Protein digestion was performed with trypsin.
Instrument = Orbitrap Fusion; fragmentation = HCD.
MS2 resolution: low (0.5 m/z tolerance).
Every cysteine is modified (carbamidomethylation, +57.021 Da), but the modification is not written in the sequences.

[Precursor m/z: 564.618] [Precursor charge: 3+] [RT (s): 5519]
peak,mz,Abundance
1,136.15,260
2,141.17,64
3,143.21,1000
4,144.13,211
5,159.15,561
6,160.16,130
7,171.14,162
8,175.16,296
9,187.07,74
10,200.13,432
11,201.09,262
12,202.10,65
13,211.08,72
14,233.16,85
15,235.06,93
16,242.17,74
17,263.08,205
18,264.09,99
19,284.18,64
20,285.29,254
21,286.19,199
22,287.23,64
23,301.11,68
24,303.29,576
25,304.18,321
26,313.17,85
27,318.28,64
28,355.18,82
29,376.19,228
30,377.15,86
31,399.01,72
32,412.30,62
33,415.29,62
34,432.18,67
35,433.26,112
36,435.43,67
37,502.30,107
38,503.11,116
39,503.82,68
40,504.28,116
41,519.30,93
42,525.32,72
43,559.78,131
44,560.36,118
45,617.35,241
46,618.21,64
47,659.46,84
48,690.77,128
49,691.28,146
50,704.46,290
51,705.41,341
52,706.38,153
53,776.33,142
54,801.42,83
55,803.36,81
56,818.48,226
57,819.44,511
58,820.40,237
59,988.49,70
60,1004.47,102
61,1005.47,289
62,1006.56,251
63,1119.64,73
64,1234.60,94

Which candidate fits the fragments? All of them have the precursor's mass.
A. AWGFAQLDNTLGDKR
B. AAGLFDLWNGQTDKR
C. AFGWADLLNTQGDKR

Final answer: B, AAGLFDLWNGQTDKR.

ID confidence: 99%
Annotated peaks:
143.21 → b2
159.15 → W immonium
175.16 → y1
200.13 → b3
285.29 → y2-18 or a4
303.29 → y2
313.17 → b4
502.30 → y4-17
503.11 → y8(2+)
519.30 → y4
559.78 → y9(2+)
690.77 → y11(2+)
704.46 → y6
801.42 → y7-17
818.48 → y7
988.49 → b9
1004.47 → y8